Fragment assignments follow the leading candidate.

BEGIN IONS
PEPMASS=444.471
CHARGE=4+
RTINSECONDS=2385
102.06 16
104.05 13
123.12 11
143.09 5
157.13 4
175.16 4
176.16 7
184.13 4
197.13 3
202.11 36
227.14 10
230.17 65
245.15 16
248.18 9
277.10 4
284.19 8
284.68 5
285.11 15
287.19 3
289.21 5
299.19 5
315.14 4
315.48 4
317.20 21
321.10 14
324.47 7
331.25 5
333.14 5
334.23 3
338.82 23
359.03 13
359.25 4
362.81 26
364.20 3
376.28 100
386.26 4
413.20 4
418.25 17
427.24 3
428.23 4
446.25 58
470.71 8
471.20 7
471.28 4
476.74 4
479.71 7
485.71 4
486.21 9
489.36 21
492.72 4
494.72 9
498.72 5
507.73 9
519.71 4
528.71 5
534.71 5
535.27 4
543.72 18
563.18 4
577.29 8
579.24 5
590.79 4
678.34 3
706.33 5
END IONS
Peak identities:
376.28 y1 +K(tmt)
489.36 y2 +L
535.27 y7²⁺
317.20 b1 +(tmt)-S
446.25 b2 +E
577.29 b3 +M
706.33 b4 +E
359.25 y1-NH3
413.20 y5-NH3²⁺
476.74 y6-H2O²⁺
590.79 y8-H2O²⁺
428.23 b2-H2O
289.21 a1
418.25 a2
678.34 a4
102.06 imm(E)
104.05 imm(M)
230.17 cleaved tag
Matches:
  (tmt)-SEMEVQDAELK(tmt) with a calcium ion in place of two protons (+37.947 Da); the site is not settled [0.90]
From protein: Proliferation-associated protein 2G4 (Pa2g4, P50580)
Location: 345-355
Organism: Mus musculus

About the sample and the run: Organism of origin: Mus musculus. Sample conditions: strain: C57BL/6 background; material: tibialis anterior muscle; health: mixed: healthy and Duchenne muscular dystrophy models; multiplexed genotypes: wild type, mdx, mdx52 (3 mice each); fraction: IEF fraction 17. The protease here was trypsin. Acquisition details: instrument Q Exactive, fragmentation HCD.